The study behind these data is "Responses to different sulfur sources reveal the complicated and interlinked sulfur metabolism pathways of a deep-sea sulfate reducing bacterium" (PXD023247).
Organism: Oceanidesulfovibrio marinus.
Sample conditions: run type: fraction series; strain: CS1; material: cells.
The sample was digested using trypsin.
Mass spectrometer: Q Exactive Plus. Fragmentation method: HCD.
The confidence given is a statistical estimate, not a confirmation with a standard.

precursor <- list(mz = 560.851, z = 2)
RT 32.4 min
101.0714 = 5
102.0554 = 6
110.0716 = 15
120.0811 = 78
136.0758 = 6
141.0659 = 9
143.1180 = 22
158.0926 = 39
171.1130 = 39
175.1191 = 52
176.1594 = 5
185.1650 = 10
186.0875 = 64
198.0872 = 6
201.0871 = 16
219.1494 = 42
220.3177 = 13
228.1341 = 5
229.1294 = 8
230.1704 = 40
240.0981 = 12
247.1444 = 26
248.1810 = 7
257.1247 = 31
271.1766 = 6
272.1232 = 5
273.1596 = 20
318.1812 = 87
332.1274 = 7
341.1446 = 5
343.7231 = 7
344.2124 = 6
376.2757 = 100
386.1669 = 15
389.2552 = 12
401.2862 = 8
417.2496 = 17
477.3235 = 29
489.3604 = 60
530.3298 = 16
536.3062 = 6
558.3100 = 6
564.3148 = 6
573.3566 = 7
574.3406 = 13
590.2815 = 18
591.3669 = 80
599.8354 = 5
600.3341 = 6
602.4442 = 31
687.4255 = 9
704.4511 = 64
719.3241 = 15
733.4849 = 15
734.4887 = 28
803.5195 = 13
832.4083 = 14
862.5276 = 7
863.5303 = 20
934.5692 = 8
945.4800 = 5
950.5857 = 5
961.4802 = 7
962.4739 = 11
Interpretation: AVFVINTK[+229.1629], firm
Mods: a TMT 6/10/11-plex tag on K8 | Calculated monoisotopic mass: 1119.6855 Da | Measured neutral mass: 1119.687 Da
Annotation:
376.2757 y1
318.1812 b3
591.3669 y3
120.0811 imm(F)
704.4511 y4
219.1494 int. VF-CO
230.1704 intact tag
171.1130 b2
477.3235 y2
247.1444 int. VF
143.1180 a2
417.2496 b4
530.3298 b5
574.3406 y3-NH3
803.5195 y5
389.2552 a4
687.4255 y4-NH3
573.3566 y3-H2O
343.7231 y4-H2O^2
344.2124 y4-NH3^2
950.5857 y6
228.1341 int. IN